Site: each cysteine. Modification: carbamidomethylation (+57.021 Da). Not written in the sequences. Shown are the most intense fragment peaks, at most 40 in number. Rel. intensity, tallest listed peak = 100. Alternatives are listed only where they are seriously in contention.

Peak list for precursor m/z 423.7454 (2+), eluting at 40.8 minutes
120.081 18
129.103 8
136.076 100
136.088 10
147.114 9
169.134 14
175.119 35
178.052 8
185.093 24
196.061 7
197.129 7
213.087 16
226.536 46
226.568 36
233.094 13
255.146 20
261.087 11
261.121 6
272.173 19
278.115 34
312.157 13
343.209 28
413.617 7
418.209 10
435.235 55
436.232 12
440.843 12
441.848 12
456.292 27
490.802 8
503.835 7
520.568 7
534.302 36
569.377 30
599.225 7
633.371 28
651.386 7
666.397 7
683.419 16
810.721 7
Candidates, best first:
#1 YNLLAPR - 99%
Modifications: none
Chemical formula: C39H63N11O10
Share of listed intensity explained: 42%
Cleavages seen: 6 of 6
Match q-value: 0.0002
Precursor neutral mass: 845.476 Da
Residues whose order the peaks leave open: none
Peak identities: Y immonium at 136.08, y1+ at 175.12, y2-NH3+ at 255.15, b2-NH3+ at 261.09, y2+ at 272.17, b2+ at 278.12, y3+ at 343.21, y4+ at 456.29, y5+ at 569.38, y6-NH3+ at 666.40, y6+ at 683.42

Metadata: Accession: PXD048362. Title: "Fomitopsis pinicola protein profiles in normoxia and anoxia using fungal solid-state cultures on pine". Biological source: Fomitopsis pinicola. Digest: trypsin. The instrument was Orbitrap Exploris 480.